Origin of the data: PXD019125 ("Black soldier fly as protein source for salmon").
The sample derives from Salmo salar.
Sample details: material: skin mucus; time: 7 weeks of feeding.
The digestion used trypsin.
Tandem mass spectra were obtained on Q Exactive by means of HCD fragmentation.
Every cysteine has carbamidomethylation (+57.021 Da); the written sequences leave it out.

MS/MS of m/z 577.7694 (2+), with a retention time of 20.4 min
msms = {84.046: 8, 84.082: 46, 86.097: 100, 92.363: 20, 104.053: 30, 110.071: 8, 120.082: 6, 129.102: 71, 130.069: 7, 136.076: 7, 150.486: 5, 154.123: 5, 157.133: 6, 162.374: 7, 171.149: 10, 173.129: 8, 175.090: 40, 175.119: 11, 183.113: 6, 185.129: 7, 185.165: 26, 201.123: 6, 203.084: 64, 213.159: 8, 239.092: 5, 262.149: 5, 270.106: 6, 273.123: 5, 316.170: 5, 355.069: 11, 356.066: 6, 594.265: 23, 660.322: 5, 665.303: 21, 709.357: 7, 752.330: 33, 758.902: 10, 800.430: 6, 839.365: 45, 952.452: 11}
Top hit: MALSSAGGSSMR
P(correct): 99%
Formula: C44H79N15O17S2 | Calculated monoisotopic mass: 1153.5220 Da | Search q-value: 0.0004
Peaks accounted for:
m/z 175.12: y1
m/z 594.27: y6
m/z 665.30: y7
m/z 752.33: y8
m/z 839.37: y9
m/z 952.45: y10
m/z 203.08: b2
m/z 316.17: b3
m/z 175.09: a2
m/z 157.13: internal AL-CO
m/z 173.13: internal LS-CO
m/z 183.11: internal LS-H2O
m/z 185.13: internal AL
m/z 201.12: internal LS
m/z 86.10: immonium L/I
m/z 104.05: immonium M